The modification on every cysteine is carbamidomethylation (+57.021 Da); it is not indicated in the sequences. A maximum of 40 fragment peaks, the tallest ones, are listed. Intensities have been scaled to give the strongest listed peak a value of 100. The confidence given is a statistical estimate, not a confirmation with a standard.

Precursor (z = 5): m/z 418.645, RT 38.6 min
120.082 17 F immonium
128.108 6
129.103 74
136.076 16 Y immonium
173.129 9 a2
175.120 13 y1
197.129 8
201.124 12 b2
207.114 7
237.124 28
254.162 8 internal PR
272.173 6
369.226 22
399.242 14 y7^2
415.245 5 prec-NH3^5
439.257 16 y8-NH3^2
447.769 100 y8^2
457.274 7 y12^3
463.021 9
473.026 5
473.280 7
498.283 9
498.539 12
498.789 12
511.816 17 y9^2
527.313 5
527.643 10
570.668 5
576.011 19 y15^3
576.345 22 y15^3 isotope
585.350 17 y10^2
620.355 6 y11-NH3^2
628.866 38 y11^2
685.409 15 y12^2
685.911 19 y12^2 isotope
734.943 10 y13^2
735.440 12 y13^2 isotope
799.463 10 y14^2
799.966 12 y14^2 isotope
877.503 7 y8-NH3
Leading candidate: VTYKEVLSFKPPRQLGAR
Confidence: high
Other possibilities: n/a
Mods: none; Molecular formula: C96H157N27O25; Intensity explained: 65%; Backbone bonds with an ion: 11 of 17; Source protein: Mitogen-activated protein kinase 12 (MAPK12, P53778); Protein positions: 343-360; Taxon: Homo sapiens; Neutral mass: 2088.189 Da; Order not shown by the fragments: V1-T2, P12-A17

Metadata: The sample derives from Homo sapiens. The proteins underwent trypsin digestion. Precursor fragmentation: HCD.